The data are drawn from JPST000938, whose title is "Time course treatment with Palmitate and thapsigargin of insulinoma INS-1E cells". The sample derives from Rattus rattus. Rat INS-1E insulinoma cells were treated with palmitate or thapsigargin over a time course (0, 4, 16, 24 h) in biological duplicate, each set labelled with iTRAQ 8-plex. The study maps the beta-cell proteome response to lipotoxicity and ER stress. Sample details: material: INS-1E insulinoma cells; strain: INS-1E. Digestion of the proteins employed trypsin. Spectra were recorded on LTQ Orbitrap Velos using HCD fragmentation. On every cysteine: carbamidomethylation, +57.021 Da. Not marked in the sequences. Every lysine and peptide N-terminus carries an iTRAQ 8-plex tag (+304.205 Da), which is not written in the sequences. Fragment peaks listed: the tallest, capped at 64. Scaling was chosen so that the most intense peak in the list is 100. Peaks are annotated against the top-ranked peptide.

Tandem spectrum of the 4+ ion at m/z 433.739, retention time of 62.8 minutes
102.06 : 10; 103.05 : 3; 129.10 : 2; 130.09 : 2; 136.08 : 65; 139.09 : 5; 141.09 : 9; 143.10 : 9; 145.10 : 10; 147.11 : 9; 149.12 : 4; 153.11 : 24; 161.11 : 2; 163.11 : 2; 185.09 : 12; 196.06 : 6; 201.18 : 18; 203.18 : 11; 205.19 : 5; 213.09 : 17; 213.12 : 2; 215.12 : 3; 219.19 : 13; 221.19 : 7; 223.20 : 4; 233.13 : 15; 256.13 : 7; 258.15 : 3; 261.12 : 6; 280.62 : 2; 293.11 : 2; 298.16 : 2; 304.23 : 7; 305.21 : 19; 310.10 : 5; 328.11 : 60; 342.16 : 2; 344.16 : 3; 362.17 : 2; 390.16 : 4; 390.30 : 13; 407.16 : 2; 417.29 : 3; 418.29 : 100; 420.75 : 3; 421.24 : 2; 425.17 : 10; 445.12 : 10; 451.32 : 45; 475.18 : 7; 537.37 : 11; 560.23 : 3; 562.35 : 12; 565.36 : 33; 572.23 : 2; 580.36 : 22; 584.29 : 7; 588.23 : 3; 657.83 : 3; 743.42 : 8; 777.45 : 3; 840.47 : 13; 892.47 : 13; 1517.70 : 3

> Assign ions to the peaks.
y1 at 451.32, y2 at 580.36, y3 at 743.42, y4 at 840.47, y4^2 at 420.75, y7^2 at 584.29, y8^2 at 657.83, b1 at 418.29, b2 at 565.36, b4 at 777.45, b5 at 892.47, y2-H2O at 562.35, a1 at 390.30, a2 at 537.37, internal PD-CO at 185.09, internal PD at 213.09, internal PY-CO at 233.13, internal PY at 261.12, internal YE at 293.11, internal PDD at 328.11, internal PYE at 390.16, internal PDDP at 425.17, internal FPDD at 475.18, internal PDDPY at 588.23, immonium E at 102.06, immonium Y at 136.08, tag ion at 305.21, y4^2 isotope at 421.24

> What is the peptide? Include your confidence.
LFPDDPYEK
Match probability: 0.99